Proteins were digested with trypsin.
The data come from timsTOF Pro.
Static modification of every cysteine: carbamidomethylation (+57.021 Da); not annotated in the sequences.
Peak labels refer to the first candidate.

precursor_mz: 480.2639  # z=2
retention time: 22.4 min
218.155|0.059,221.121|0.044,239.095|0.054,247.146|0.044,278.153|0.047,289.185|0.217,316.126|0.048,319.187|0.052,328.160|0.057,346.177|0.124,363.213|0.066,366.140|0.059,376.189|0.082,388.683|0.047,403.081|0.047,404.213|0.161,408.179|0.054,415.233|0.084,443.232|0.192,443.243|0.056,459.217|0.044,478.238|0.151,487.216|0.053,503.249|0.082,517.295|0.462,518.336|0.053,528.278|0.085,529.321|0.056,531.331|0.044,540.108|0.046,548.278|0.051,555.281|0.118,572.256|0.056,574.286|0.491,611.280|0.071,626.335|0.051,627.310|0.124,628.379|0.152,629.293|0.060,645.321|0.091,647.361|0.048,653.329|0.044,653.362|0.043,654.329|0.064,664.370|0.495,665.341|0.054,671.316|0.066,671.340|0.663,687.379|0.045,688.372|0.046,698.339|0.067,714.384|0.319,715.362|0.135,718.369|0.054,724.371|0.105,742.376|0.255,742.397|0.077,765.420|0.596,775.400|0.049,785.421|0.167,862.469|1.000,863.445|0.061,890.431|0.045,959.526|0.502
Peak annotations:
mz,ion
289.185,y3 +AAK
404.213,y4 +D
517.295,y5 +L
664.370,y6 +F
765.420,y7 +T
862.469,y8 +P
443.232,b4
671.340,b6 +LD
742.376,b7 +A
278.153,b3-H2O
653.329,b6-H2O
724.371,b7-H2O
415.233,a4
714.384,a7
959.526,precursor
346.177,internal-PTF
376.189,internal-FLD
574.286,internal-PTFLD
645.321,internal-PTFLDA
Interpretation: PPTFLDAAK
Assignment confidence: 0.99
Could also be: none in contention
Calculated mass: 958.5124 Da | Error: +0.9 ppm | Explained intensity: 66% | Neutral mass: 958.513 Da